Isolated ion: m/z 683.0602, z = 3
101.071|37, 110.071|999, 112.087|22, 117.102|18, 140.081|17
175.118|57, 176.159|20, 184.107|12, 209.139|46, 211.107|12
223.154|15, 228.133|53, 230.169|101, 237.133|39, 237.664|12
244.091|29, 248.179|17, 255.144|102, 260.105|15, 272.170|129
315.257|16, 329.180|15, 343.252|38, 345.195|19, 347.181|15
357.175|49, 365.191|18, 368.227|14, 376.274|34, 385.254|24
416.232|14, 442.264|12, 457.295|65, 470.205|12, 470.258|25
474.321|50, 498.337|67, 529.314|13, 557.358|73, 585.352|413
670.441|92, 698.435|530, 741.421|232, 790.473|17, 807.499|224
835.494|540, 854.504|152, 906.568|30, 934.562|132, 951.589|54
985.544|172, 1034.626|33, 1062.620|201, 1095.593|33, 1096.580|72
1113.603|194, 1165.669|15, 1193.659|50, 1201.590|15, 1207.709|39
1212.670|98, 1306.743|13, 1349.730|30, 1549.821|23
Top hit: [+229.1629]-LNQLHVQMLGGEIIPR, 0.99
Chemical formula: C88[13C]4H156N25[15N]O24S
Calculated monoisotopic mass: 2046.1611 Da
Intensity explained: 92%
Bonds covered: 13 of 15
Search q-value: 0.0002
Protein match: DNA damage-binding protein 1 (NEMVEDRAFT_v1g241997, A7S0J1)
Location: 583-598
Organism: Nematostella vectensis
Residues the ladder does not order: G10-E12
Assignments: 110.071 [immonium H] | 835.494 [b5] | 698.435 [b4] | 585.352 [b3] | 741.421 [y7] | 807.499 [a5] | 1062.620 [b7] | 1113.603 [y10] | 985.544 [y9] | 854.504 [y8] | 934.562 [b6] | 272.170 [y2] | 255.144 [y2-17] | 230.169 [tag ion] | 1212.670 [y11] | 670.441 [a4] | 557.358 [a3] | 1096.580 [y10-17] | 498.337 [y4] | 457.295 [b2] | 175.118 [y1] | 228.133 [int VQ] | 1193.659 [b8] | 357.175 [int LGGE] | 209.139 [int HV-28] | 237.133 [int HV] | 343.252 [b1] | 101.071 [immonium Q] | 1034.626 [a7] | 1095.593 [y10-18] | 1349.730 [y12] | 906.568 [a6] | 244.091 [int GGE] | 385.254 [y3] | 1549.821 [b12] | 112.087 [immonium R-17] | 365.191 [int HVQ] | 315.257 [a1] | 1165.669 [a8] | 260.105 [int QM] | 368.227 [y3-17] | 1306.743 [b9]

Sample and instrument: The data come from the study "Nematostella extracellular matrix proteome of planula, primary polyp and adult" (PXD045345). The sample under study is from Nematostella vectensis. Experimental condition: material: decellularized mesoglea (extracellular matrix). Proteolytic enzyme: trypsin. The instrument was Q Exactive.